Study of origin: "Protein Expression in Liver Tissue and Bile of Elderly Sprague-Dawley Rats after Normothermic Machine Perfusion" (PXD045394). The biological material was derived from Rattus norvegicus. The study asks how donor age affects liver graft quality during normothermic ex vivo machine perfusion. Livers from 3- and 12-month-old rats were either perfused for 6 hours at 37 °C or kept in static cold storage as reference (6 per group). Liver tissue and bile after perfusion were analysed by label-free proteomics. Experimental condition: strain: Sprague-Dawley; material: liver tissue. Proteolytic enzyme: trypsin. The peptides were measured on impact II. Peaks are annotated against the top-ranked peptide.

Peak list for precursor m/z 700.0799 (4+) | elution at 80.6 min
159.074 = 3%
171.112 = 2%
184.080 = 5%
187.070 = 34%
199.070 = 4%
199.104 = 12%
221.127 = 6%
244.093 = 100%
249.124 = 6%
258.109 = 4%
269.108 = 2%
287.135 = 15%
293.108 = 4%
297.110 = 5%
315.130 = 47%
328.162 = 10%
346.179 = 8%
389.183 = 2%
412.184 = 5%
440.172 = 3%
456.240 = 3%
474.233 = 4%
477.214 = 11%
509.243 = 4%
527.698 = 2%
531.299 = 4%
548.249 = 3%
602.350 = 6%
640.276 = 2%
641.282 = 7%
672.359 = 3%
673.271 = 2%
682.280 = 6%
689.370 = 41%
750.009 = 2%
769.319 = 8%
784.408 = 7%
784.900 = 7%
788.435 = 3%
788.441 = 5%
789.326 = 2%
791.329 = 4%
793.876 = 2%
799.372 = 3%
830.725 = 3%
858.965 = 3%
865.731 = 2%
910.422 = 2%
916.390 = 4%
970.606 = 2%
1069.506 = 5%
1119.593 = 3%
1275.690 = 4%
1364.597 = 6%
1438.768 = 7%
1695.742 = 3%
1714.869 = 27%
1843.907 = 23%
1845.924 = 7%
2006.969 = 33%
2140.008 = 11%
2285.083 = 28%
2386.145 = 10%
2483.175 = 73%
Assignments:
  531.299 y4
  602.350 y5
  689.370 y6
  788.441 y7
  1119.593 y10
  1275.690 y11
  1438.768 y12
  784.408 y13 2+
  1714.869 y14
  1843.907 y15
  2006.969 y16
  1069.506 y17 2+
  2285.083 y18
  2386.145 y19
  2483.175 y20
  187.070 b2
  244.093 b3
  315.130 b4
  412.184 b5
  791.329 b8
  672.359 y6-NH3
  159.074 a2
  287.135 a4
  221.127 int. TF-CO
  249.124 int. TF
  389.183 int. VSAM
  456.240 int. AMRP
  477.214 int. PTFM
  640.276 int. PTFMY
  769.319 int. PTFMYE
Proposed peptides: {"DAGAPTFMYEFEYRPSFVSAMRPK": "99%"}
Chemical formula: C128H185N31O36S2 | Calculated mass: 2796.3040 Da | Cleavages seen: 17 of 23 | Neutral mass: 2796.290 Da